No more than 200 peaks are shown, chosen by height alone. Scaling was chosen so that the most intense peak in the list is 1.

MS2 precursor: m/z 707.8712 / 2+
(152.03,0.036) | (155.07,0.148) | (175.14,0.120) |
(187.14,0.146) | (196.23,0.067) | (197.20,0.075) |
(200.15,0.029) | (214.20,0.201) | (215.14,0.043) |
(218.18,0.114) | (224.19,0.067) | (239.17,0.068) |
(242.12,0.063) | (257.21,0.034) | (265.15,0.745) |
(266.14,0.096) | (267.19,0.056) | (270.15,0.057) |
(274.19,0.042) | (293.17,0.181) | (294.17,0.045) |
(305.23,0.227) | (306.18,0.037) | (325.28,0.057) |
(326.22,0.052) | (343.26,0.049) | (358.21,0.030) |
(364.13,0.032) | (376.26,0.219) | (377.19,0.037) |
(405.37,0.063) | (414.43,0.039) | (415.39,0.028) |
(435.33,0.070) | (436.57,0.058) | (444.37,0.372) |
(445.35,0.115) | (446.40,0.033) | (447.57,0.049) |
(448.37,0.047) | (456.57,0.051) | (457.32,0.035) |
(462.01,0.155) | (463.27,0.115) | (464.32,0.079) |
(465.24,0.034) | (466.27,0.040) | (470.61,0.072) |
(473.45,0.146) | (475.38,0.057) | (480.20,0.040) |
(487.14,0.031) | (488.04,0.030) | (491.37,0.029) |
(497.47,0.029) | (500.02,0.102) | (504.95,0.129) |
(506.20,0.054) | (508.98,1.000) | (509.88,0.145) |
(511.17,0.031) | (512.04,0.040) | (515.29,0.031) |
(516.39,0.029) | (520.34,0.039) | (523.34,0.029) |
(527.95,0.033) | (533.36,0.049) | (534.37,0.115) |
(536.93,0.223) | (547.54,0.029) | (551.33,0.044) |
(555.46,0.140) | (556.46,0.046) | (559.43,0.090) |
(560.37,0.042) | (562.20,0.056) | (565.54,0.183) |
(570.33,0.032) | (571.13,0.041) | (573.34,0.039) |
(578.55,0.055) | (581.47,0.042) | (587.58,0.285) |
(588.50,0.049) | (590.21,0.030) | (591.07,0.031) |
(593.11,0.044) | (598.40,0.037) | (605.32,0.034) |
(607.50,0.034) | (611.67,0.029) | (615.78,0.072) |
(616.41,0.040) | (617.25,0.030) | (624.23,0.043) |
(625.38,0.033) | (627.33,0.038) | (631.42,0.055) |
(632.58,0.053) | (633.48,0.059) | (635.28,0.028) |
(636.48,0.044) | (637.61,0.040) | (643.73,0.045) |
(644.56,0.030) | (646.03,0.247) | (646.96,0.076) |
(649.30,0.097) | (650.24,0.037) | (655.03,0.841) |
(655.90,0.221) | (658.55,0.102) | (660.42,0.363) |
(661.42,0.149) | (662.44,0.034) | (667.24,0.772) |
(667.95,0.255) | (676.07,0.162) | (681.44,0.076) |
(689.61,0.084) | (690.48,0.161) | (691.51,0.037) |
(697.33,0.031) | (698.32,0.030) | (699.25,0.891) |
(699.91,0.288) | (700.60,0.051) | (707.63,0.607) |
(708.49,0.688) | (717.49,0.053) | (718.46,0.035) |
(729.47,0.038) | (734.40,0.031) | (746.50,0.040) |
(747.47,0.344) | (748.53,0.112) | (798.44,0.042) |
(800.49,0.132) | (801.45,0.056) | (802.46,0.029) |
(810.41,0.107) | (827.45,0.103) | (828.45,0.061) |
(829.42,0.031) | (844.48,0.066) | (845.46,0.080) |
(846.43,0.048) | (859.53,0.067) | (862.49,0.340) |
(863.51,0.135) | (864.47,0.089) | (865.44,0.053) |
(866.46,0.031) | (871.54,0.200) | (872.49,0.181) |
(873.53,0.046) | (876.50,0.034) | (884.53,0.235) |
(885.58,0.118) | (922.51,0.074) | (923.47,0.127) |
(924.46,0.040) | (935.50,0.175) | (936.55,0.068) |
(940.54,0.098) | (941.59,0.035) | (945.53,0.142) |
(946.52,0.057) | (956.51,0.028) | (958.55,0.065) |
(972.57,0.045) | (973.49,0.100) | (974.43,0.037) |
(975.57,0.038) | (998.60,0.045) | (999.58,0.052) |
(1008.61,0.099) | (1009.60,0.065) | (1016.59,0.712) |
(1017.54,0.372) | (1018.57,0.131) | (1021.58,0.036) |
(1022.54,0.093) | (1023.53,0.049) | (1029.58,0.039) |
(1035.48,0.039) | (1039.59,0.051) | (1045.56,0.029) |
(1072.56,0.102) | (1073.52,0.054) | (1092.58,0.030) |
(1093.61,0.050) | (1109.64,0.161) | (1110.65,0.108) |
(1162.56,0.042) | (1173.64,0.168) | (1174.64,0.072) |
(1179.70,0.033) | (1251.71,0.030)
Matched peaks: [(214.20, "a2"), (218.18, "y2"), (224.19, "b2-H2O"), (242.12, "b2"), (305.23, "y3"), (325.28, "b3-H2O"), (343.26, "b3"), (376.26, "y4"), (377.19, "y4 isotope"), (463.27, "b4-NH3"), (475.38, "y5"), (480.20, "b4"), (523.34, "a5"), (533.36, "b5-H2O"), (534.37, "b5-NH3"), (536.93, "y10^2+"), (551.33, "b5"), (587.58, "y11^2+"), (699.25, "p-H2O^2+"), (717.49, "y7"), (810.41, "b7-NH3"), (827.45, "b7"), (828.45, "b7 isotope"), (923.47, "b8-NH3"), (924.46, "b8-NH3 isotope"), (935.50, "y9"), (936.55, "y9 isotope"), (940.54, "b8"), (941.59, "b8 isotope"), (1022.54, "b9-NH3"), (1023.53, "b9-NH3 isotope"), (1039.59, "b9"), (1072.56, "y10"), (1073.52, "y10 isotope"), (1092.58, "b10-H2O"), (1173.64, "y11"), (1174.64, "y11 isotope")]
Hits: {"QITHAM(ox)ELVASAK": "99%"}
PTMs: oxidation on M6
Elemental formula: C60H103N17O20S
Precursor mass error: -0.5 ppm
Bonds covered: 10 of 12
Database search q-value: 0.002
Order taken from the database: Q1-I2, A12-K13

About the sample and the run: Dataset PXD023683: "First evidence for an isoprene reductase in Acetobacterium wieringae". Sample details: organism: enrichment culture (Acetobacterium wieringae and Comamonas sp.); material: cells; medium: H2/bicarbonate minimal medium; treatment: no isoprene; time: 10 days. Cleaved with trypsin. Spectra were acquired by HCD fragmentation; the instrument was Orbitrap Fusion Lumos. The fragment scans are low resolution (about ±0.5 m/z).